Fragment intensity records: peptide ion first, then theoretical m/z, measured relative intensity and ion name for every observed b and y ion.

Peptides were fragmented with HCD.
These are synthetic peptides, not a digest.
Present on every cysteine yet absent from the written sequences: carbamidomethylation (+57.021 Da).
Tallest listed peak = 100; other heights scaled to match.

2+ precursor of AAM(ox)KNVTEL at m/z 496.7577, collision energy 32
132.102 100 y1
143.081 45 b2
261.145 14 y2
290.117 18 b3
316.165 5 b6^2
362.192 9 y3
366.689 20 b7^2
418.212 15 b4
431.210 6 b8^2
461.261 11 y4
532.255 35 b5
631.323 54 b6
703.398 22 y6
732.371 28 b7
850.434 17 y7
861.413 25 b8
921.471 3 y8

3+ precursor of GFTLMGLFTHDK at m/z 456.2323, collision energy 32
147.113 7 y1
200.103 3 y3^2
205.097 35 b2
250.627 4 y4^2
262.140 24 y2
306.145 17 b3
324.161 13 y5^2
380.703 8 y6^2
399.199 55 y3
409.214 10 y7^2
419.229 3 b4
474.734 21 y8^2
500.246 65 y4
531.276 5 y9^2
647.315 62 y5
760.399 13 y6
817.420 100 y7
948.461 73 y8
1061.545 4 y9

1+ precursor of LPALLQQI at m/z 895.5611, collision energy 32
132.102 3 y1
211.144 13 b2
260.160 11 y2
282.181 100 b3
388.219 6 y3
395.265 87 b4
501.303 3 y4
508.349 27 b5
614.387 2 y5
636.408 19 b6
764.466 9 b7
782.477 9 y7

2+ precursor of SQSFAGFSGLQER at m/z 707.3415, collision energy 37
175.119 38 y1
216.098 100 b2
303.130 35 b3
304.162 7 y2
432.220 8 y3
450.198 1 b4
521.235 1 b5
545.304 5 y4
602.326 26 y5
689.358 50 y6
836.426 23 y7
893.448 99 y8
964.485 78 y9
1111.553 29 y10
1198.585 55 y11

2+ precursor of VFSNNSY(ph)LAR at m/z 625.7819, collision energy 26
175.119 14 y1
246.156 6 y2
247.144 53 b2
334.176 12 b3
359.240 8 y3
402.176 2 y6^2
448.219 2 b4
459.197 5 y7^2
502.714 29 y8^2
562.262 3 b5
576.248 31 y9^2
602.270 15 y4
689.302 29 y5
803.345 26 y6
917.388 20 y7
1004.420 100 y8
1005.408 66 b8
1151.488 2 y9

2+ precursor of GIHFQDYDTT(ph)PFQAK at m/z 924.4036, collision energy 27
147.113 7 y1
218.150 23 y2
308.172 73 b3
346.208 14 y3
455.240 32 b4
493.277 9 y4
583.299 27 b5
590.330 100 y5
698.326 16 b6
839.351 74 y13^2
861.389 20 b7
872.391 29 y7
976.416 32 b8
987.418 9 y8
1077.464 14 b9
1150.482 12 y9
1258.478 14 b10
1265.509 25 y10
1502.599 10 b12